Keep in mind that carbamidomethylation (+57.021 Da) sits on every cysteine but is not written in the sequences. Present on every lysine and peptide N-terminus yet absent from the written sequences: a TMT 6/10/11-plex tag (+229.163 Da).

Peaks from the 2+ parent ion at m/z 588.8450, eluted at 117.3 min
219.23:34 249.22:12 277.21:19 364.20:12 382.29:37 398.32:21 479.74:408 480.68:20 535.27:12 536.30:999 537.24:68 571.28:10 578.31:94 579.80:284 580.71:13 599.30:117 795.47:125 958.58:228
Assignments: 579.80 p-H2O++, 958.58 b(8), 795.47 b(7), 599.30 b(5), 578.31 y(5), 219.23 y(2)
First choice: IGAGAPVYLS [0.90]
PTMs: only the fixed ones
Molecular formula: C52[13C]4H90N11[15N]O15
Calculated mass: 1175.6753 Da
Precursor error: +0.1 ppm
Matched intensity: 35%
Cleavages seen: 3 of 9
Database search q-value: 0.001
Measured neutral mass: 1175.675 Da
Cleavage: one end was not made by the enzyme
Order not fixed by the main ion series: I1-A5, P6-V7, L9-S10

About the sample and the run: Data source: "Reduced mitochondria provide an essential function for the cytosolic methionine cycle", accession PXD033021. Sample species: Paratrimastix pyriformis. The sample: material: cells; tmt channels: differential centrifugation subcellular fractions (LOPIT). The proteins were cleaved with trypsin. MS instrument: Orbitrap Fusion | fragmentation: CID. MS2 resolution: low (0.5 m/z tolerance).